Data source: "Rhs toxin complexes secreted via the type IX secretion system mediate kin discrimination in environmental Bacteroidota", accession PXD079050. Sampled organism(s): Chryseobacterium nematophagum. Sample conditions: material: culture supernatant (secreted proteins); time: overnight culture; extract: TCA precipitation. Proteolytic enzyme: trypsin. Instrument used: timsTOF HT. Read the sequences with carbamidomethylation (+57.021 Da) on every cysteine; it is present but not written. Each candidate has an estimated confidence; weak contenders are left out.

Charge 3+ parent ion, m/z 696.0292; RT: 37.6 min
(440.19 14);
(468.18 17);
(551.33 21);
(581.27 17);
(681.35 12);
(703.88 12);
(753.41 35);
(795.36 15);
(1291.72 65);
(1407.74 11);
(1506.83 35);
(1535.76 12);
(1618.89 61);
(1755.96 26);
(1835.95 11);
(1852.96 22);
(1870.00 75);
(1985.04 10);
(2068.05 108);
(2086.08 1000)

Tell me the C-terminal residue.
R (arginine).

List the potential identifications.
* TDNHIVDQLIRDDKTFR	99%

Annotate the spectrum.
551.33 -> y_4 | 1291.72 -> y_10 | 703.88 -> y_11^2 | 753.41 -> y_12^2 | 1618.89 -> y_13 | 1755.96 -> y_14 | 1870.00 -> y_15 | 1985.04 -> y_16 | 468.18 -> b_4 | 581.27 -> b_5 | 795.36 -> b_7 | 1535.76 -> b_13 | 1852.96 -> y_15-17 | 440.19 -> a_4 | 2086.08 -> p

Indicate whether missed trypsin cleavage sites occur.
2: after R11 and K14.

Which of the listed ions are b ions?
b4, b5, b7 and b13.

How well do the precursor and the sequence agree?
Using the theoretical m/z of 696.0274, one obtains an error of +2.6 ppm.